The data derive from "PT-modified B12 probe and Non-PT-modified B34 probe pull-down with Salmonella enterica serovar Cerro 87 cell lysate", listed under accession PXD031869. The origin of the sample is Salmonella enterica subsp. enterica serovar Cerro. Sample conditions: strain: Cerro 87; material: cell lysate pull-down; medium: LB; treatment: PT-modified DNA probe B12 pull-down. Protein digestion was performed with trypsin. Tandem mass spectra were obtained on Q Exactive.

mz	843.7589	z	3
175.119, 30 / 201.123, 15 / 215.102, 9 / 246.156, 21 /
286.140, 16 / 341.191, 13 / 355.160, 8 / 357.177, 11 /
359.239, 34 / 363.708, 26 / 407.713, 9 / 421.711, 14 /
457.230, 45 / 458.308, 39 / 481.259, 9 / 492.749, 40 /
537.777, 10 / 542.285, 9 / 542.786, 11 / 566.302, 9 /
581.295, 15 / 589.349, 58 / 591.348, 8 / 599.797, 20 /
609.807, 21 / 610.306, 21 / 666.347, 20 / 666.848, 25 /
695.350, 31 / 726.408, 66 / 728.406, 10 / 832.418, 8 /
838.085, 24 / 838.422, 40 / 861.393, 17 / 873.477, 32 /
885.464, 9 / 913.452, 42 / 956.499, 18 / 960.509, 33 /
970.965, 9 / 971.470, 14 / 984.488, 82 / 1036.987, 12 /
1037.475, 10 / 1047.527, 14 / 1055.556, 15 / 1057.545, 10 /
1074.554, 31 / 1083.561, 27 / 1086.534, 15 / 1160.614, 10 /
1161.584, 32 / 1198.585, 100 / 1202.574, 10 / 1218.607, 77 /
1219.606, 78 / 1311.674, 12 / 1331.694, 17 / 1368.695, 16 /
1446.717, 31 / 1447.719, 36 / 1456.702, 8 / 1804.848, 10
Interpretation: SPRPQEFAAVDLGSNSFHMVIAR
Certainty: secure
Molecular formula: C111H173N33O33S | Theoretical neutral mass: 2528.2594 Da | Mass error: -1.8 ppm | Matched intensity: 90% | Bonds covered: 19 of 22
Fragment annotation: 175.119 (y(1)) | 215.102 (int VD) | 246.156 (y(2)) | 286.140 (int AVD) | 341.191 (b(3)) | 355.160 (int PQE) | 357.177 (int AAVD) | 359.239 (y(3)) | 363.708 (y(6)(2+)) | 421.711 (b(7)(2+)) | 457.230 (b(8)(2+)) | 458.308 (y(4)) | 481.259 (int HMVI) | 492.749 (b(9)(2+)) | 537.777 (y(9)(2+)) | 542.285 (b(10)(2+)) | 542.786 (b(10)(2+) iso1) | 566.302 (b(5)) | 581.295 (y(10)(2+)) | 589.349 (y(5)) | 599.797 (b(11)(2+)) | 609.807 (y(11)(2+)) | 610.306 (y(11)(2+) iso1) | 666.347 (y(12)(2+)) | 666.848 (y(12)(2+) iso1) | 695.350 (b(6)) | 726.408 (y(6)) | 838.085 (p-NH3(3+)) | 838.422 (p-NH3(3+) iso1) | 873.477 (y(7)) | 885.464 (a(8)) | 913.452 (b(8)) | 956.499 (a(9)) | 960.509 (y(8)) | 970.965 (b(18)(2+)) | 971.470 (b(18)(2+) iso1) | 984.488 (b(9)) | 1055.556 (a(10)) | 1074.554 (y(9)) | 1083.561 (b(10)) | 1086.534 (y(20)-NH3(2+)) | 1161.584 (y(10)) | 1198.585 (b(11)) | 1218.607 (y(11)) | 1219.606 (y(11) iso1) | 1311.674 (b(12)) | 1331.694 (y(12)) | 1368.695 (b(13)) | 1446.717 (y(13)) | 1447.719 (y(13) iso1)